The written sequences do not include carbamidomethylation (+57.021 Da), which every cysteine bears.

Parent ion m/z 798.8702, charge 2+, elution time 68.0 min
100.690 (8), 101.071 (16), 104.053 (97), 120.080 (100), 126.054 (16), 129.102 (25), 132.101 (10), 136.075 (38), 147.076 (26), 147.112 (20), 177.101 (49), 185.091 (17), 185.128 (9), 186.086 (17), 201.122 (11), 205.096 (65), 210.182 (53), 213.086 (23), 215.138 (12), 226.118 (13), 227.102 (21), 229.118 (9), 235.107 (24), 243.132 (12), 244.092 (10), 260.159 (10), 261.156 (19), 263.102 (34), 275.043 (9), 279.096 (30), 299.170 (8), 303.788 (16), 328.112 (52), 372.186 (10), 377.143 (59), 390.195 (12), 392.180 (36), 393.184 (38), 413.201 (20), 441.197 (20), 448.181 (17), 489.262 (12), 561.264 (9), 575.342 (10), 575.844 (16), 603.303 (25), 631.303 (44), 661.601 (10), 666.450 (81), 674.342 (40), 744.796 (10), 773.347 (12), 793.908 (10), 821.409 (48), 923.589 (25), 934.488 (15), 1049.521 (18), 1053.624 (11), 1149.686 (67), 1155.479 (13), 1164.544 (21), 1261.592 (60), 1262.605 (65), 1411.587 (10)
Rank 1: GFMPDDLFANVENK
Certainty: secure
Elemental formula: C71H105N17O23S
Monoisotopic mass: 1595.7290 Da
Matched intensity: 47%
Bonds covered: 12 of 13
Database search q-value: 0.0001
Protein match: beta-N-acetylhexosaminidase (LOC116300345, A0A6P8IAC6)
Position in protein: 676-689
Specificity: one end was not made by the enzyme
Interpreted peaks:
100.690 8 unassigned
101.071 16 unassigned
104.053 97 immonium M
120.080 100 immonium F
126.054 16 unassigned
129.102 25 y1-H2O
132.101 10 unassigned
136.075 38 unassigned
147.076 26 unassigned
147.112 20 y1
177.101 49 a2
185.091 17 unassigned
185.128 9 unassigned
186.086 17 unassigned
201.122 11 unassigned
205.096 65 b2
210.182 53 unassigned
213.086 23 unassigned
215.138 12 unassigned
226.118 13 unassigned
227.102 21 unassigned
229.118 9 unassigned
235.107 24 unassigned
243.132 12 unassigned
244.092 10 unassigned
260.159 10 unassigned
261.156 19 y2
263.102 34 unassigned
275.043 9 unassigned
279.096 30 unassigned
299.170 8 unassigned
303.788 16 unassigned
328.112 52 internal PDD
372.186 10 y3-H2O
377.143 59 unassigned
390.195 12 y3
392.180 36 unassigned
393.184 38 unassigned
413.201 20 unassigned
441.197 20 internal PDDL
448.181 17 unassigned
489.262 12 y4
561.264 9 unassigned
575.342 10 unassigned
575.844 16 unassigned
603.303 25 y5
631.303 44 y11^2
661.601 10 unassigned
666.450 81 unassigned
674.342 40 y6
744.796 10 unassigned
773.347 12 unassigned
793.908 10 unassigned
821.409 48 y7
923.589 25 unassigned
934.488 15 y8
1049.521 18 y9
1053.624 11 unassigned
1149.686 67 unassigned
1155.479 13 unassigned
1164.544 21 y10
1261.592 60 y11
1262.605 65 y11+i
1411.587 10 unassigned

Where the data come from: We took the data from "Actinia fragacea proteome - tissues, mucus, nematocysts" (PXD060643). The sample was taken from Actinia fragacea. Recorded for this sample: extract: SDT buffer protein extract, trypsin digest. Digest: trypsin. Fragmentation: HCD; instrument: Q Exactive HF.